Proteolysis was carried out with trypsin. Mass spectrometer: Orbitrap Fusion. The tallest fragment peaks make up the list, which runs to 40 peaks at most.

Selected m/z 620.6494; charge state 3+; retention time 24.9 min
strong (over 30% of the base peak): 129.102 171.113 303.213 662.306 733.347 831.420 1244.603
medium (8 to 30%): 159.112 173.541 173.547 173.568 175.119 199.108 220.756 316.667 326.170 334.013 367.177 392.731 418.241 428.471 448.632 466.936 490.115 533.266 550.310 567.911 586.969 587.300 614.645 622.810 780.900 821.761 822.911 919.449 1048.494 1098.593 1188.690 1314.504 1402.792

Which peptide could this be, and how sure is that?
TPTSTKPVESVAEDDKR
Estimated confidence: 0.99

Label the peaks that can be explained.
733.347 → y(6)
303.213 → y(2)
1244.603 → y(11)
171.113 → a(2)
662.306 → y(5)
831.420 → y(15)^2
175.119 → y(1)
919.449 → y(8)
622.810 → y(11)^2
199.108 → b(2)
587.300 → y(16)^3 M+1
367.177 → y(6)^2
418.241 → y(3)
1048.494 → y(9)
780.900 → y(14)^2
614.645 → parent-18^3
533.266 → y(4)
586.969 → y(16)^3
326.170 → int(PVE)
822.911 → y(15)-17^2